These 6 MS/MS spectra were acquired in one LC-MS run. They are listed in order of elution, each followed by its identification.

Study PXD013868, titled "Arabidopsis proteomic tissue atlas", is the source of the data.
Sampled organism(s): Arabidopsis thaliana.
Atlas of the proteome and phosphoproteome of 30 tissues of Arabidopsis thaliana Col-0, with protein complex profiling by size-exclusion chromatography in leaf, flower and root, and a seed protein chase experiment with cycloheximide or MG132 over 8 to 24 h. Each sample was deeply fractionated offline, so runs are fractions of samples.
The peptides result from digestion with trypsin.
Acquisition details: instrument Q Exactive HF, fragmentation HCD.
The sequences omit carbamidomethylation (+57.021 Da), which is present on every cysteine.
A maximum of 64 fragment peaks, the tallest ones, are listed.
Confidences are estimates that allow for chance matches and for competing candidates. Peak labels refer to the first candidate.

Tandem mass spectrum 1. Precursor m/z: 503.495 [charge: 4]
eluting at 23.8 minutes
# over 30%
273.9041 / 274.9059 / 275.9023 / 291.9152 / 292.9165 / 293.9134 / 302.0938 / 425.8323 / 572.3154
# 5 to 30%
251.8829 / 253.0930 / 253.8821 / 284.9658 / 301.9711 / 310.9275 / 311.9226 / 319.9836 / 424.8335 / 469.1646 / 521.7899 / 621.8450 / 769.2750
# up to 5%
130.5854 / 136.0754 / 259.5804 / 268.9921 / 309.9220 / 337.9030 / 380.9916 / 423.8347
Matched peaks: {"253.0930": "b2", "469.1646": "b4", "521.7899": "y9(2+)", "572.3154": "y10(2+)", "621.8450": "y11(2+)", "769.2750": "b7"}
Peptide call: DHSEQGDVTGDNIRPSKR - 90%
Modified residues: none
Chemical formula: C80H131N29O32
Bond coverage: 5 of 17

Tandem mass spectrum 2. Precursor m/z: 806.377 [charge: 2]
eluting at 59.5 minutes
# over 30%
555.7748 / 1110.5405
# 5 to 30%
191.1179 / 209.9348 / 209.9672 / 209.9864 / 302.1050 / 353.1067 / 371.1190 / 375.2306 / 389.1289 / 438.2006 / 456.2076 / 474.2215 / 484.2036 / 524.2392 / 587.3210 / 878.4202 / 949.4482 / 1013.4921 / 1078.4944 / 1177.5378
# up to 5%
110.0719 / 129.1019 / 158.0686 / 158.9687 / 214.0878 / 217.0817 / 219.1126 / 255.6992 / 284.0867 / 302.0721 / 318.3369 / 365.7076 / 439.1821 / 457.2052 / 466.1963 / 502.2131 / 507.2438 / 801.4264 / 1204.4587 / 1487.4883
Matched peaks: {"217.0817": "internal DT", "284.0867": "b3-H2O", "371.1190": "b4-H2O", "375.2306": "y3", "389.1289": "b4", "474.2215": "a5", "484.2036": "b5-H2O", "502.2131": "b5", "507.2438": "y9(2+)", "555.7748": "y10(2+)", "587.3210": "y5", "1013.4921": "y9", "1110.5405": "y10"}
Peptide call: EGDSIPPDVDPDTVR - 90%
Modified residues: none
Chemical formula: C67H106N18O28
Bond coverage: 5 of 14

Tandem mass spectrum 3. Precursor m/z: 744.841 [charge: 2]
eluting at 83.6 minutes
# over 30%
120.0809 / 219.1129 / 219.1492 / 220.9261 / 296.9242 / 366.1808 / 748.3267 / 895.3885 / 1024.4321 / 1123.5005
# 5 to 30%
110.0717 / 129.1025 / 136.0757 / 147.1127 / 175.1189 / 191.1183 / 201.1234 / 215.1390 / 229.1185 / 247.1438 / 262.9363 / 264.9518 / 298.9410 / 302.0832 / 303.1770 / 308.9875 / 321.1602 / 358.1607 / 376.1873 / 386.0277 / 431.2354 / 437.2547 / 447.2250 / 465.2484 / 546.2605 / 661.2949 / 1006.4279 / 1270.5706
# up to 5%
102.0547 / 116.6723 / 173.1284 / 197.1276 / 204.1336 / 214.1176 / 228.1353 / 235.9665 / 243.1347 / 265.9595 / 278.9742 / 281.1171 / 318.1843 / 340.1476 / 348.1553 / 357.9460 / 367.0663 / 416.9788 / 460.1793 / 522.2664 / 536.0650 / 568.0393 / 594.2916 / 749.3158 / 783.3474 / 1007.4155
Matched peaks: {"102.0547": "Imm-E", "120.0809": "Imm-F", "175.1189": "y1", "191.1183": "a2", "201.1234": "internal VE-CO", "219.1129": "b2", "219.1492": "internal FV-CO", "229.1185": "internal VE", "247.1438": "internal FV", "303.1770": "y3", "366.1808": "b3", "376.1873": "internal FVE", "431.2354": "y4", "437.2547": "a4", "447.2250": "internal AFVE", "465.2484": "b4", "546.2605": "y5", "594.2916": "b5", "661.2949": "y6", "748.3267": "y7", "895.3885": "y8", "1006.4279": "y9-H2O", "1024.4321": "y9", "1123.5005": "y10", "1270.5706": "y11"}
Peptide call: FAFVEFSDDQGAR - 99%
Modified residues: none
Chemical formula: C67H93N17O22
Bond coverage: 10 of 12

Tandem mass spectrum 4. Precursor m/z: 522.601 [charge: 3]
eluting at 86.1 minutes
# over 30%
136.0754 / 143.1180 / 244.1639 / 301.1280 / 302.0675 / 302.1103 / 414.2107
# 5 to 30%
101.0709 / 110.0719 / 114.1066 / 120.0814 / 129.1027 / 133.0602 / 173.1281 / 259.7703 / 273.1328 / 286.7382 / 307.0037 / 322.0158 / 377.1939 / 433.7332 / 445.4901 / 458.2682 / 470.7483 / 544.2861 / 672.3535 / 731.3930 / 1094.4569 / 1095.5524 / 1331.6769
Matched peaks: {"101.0709": "Imm-Q", "110.0719": "Imm-H", "120.0814": "Imm-F", "129.1027": "y1-H2O", "136.0754": "Imm-Y", "143.1180": "a2", "244.1639": "y2", "273.1328": "internal YH-CO", "301.1280": "internal YH", "414.2107": "internal IYH", "544.2861": "y4", "672.3535": "y5", "731.3930": "b6", "1095.5524": "y8"}
Peptide call: GIYHLFYQWNPK - 90%
Modified residues: none
Chemical formula: C78H104N18O17
Bond coverage: 5 of 11

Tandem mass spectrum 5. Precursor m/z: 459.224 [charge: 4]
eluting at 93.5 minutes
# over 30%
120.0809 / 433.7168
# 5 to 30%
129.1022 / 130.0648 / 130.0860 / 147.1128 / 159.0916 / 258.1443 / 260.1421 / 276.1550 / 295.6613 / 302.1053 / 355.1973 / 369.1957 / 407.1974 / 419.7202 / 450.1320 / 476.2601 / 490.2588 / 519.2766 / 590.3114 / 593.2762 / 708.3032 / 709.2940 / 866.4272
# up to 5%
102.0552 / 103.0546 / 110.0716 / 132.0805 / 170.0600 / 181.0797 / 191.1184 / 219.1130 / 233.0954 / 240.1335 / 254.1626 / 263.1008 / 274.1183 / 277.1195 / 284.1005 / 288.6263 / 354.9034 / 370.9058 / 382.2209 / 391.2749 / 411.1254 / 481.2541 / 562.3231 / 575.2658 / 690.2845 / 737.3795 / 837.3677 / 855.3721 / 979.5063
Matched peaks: {"102.0552": "Imm-E", "110.0716": "Imm-H", "120.0809": "Imm-F", "129.1022": "y1-H2O", "130.0860": "y1-NH3", "147.1128": "y1", "159.0916": "Imm-W", "191.1184": "internal AF-CO", "219.1130": "internal AF", "254.1626": "b2", "258.1443": "y2-H2O", "260.1421": "b4(2+)", "263.1008": "internal FD", "276.1550": "y2", "277.1195": "internal FE", "288.6263": "y4-NH3(2+)", "295.6613": "b5(2+)", "369.1957": "b6(2+)", "382.2209": "b3", "407.1974": "y3", "433.7168": "b7(2+)", "481.2541": "b8-H2O(2+)", "490.2588": "b8(2+)", "519.2766": "b4", "562.3231": "a5", "575.2658": "y4-H2O", "590.3114": "b5", "593.2762": "y4", "690.2845": "y5-H2O", "708.3032": "y5", "737.3795": "b6", "837.3677": "y6-H2O", "855.3721": "y6", "866.4272": "b7", "979.5063": "b8"}
Peptide call: RPQHAFEIFDWMEK - 99%
Modified residues: none
Chemical formula: C85H120N22O22S
Bond coverage: 12 of 13

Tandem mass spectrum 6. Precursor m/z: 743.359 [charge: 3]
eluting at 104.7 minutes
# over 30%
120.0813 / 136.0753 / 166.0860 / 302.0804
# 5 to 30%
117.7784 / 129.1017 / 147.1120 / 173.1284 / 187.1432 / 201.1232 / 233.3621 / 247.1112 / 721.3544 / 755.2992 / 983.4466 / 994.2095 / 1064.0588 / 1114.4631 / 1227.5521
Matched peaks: {"120.0813": "Imm-F", "129.1017": "y1-H2O", "147.1120": "y1", "247.1112": "b2", "721.3544": "y6", "983.4466": "y8", "1114.4631": "y9", "1227.5521": "y10"}
Peptide call: VM[Oxidation]EDVNALILMFDSEDSRK - 90%
Modified residues: oxidation on M2
Chemical formula: C94H154N24O34S2
Bond coverage: 6 of 18